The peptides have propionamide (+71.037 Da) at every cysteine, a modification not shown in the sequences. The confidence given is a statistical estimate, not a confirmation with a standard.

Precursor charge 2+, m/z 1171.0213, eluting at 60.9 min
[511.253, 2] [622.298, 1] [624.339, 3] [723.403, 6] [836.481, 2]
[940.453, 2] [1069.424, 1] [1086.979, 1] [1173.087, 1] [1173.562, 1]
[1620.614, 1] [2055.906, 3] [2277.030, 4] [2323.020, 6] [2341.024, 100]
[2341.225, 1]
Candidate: IGDPQLVICM(ox)DCSADTMTNR
Probability: 90%
Modified residues: oxidation on M10; Molecular formula: C93H157N27O35S4; Theoretical neutral mass: 2340.0218 Da; Precursor error: +2.7 ppm; Intensity explained: 87%; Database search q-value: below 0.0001; Source protein: Adenylate kinase isoenzyme 5 (AK5, Q9Y6K8); Species: Homo sapiens; Precursor neutral mass: 2340.028 Da; Residues the ladder does not order: I1-D3, P4-Q5, C9-D11, C12-D15, T16-R20
Marked peaks: y5 (622.30), y9 (1069.42), y17 (2055.91), b5 (511.25), b6 (624.34), b7 (723.40), b8 (836.48), p (2341.02)

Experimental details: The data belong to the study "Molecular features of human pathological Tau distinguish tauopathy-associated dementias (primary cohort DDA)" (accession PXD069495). Source species: Homo sapiens. Sample details: material: cerebral cortex; clinical group: chronic traumatic encephalopathy; extract: sarkosyl-insoluble fraction. The proteins had been digested by trypsin. Source instrument: timsTOF Pro.